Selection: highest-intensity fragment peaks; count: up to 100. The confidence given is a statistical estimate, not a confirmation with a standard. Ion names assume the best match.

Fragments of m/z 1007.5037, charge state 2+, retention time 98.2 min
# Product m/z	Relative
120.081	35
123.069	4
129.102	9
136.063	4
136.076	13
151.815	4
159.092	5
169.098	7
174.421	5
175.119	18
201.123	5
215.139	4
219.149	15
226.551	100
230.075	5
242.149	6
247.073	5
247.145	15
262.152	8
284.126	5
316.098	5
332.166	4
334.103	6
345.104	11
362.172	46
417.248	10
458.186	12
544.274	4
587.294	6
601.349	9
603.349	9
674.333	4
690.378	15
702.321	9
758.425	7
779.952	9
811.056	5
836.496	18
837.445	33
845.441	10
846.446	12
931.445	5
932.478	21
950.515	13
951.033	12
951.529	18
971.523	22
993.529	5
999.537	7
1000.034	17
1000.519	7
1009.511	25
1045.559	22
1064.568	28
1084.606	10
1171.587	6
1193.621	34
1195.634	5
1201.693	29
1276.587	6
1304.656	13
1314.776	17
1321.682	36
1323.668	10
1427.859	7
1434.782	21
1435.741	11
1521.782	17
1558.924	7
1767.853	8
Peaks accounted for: 175.119: y1; 417.248: y3; 603.349: y5; 690.378: y6; 837.445: y7; 950.515: y8; 1064.568: y9; 1193.621: y10; 1321.682: y11; 1434.782: y12; 1521.782: y13; 1767.853: y15; 247.145: b2; 362.172: b3; 1304.656: y11-NH3; 219.149: a2; 332.166: internal MSL; 120.081: immonium F
Interpretation: FVDMSLQENIFSSVIER
ID confidence: high, 99%
PTMs: none
Chemical formula: C89H140N22O29S
Monoisotopic mass: 2012.9877 Da
Intensity explained: 39%

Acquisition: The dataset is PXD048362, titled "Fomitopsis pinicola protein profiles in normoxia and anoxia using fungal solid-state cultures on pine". Organism of origin: Fomitopsis pinicola. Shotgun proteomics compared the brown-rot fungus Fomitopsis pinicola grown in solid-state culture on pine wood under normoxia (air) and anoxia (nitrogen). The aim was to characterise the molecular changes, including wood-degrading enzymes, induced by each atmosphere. The digest was prepared with trypsin. Instrument for these spectra: Orbitrap Exploris 480.